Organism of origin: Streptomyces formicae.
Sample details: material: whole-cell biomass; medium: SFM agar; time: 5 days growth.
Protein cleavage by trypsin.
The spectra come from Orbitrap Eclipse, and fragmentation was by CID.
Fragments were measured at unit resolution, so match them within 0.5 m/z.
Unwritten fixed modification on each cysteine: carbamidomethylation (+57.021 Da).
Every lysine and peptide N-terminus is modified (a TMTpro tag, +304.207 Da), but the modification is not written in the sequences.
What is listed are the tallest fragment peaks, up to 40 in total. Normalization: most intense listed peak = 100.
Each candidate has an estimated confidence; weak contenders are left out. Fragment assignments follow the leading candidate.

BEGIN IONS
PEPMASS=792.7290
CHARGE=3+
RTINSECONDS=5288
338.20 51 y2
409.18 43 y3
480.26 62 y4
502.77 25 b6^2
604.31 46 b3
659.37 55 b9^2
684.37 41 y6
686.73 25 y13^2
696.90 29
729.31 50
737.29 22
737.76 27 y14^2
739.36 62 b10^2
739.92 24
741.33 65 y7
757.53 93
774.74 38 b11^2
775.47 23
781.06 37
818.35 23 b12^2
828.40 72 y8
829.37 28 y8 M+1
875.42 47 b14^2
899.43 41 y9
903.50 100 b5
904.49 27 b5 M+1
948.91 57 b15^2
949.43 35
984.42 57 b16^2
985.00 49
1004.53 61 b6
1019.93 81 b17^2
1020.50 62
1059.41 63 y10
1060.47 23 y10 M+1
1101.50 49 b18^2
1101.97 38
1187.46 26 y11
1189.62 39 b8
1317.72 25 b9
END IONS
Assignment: AIDWLTGQQCASGGFAAYR
Probability: 99%
Molecular formula: C99[13C]7H159N27[15N]2O31S; Precursor error: -0.1 ppm; Backbone bonds with an ion: 14 of 18; Organism: Streptomyces formicae; Residues the ladder does not order: A1-D3, W4-L5, G7-Q8